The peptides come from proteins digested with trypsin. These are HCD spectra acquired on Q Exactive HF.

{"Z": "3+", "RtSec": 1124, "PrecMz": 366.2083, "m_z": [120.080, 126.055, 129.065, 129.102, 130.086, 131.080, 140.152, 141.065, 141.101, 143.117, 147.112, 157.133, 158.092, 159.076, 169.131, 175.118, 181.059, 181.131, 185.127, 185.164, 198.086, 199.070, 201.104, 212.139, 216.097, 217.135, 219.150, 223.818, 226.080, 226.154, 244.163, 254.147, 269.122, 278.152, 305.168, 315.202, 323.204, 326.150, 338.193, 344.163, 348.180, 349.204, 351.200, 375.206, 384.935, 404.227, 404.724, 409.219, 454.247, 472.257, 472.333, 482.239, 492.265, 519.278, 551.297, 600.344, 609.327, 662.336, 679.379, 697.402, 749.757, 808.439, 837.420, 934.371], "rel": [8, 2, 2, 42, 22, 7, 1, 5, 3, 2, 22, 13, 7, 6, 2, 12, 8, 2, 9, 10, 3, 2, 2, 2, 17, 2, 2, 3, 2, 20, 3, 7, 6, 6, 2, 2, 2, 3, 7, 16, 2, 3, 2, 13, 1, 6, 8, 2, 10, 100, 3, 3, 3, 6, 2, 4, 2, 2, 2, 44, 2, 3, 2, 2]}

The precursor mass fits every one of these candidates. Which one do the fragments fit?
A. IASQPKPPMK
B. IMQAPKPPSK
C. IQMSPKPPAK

(A)
How many b and y ions match? 9 for A, 2 for B and 3 for C.

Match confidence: near certain
Annotated peaks:
y4	472.257
y6	697.402
y1-H2O	129.102
y1-NH3	130.086
y1	147.112
internal PK	226.154
internal SQ	216.097
y3	375.206
a2	157.133
y4-H2O	454.247
b2	185.127
y7-NH3²⁺	404.724
internal AS-CO	131.080
b3-H2O	254.147
internal AS	159.076
y2	278.152
internal AS-H2O	141.065
y5	600.344
y7-NH3	808.439
y9²⁺	492.265
internal SQ-H2O	198.086
y6²⁺	349.204
internal PPM	326.150
a3	244.163
internal PKPPM	551.297
internal PKP	323.204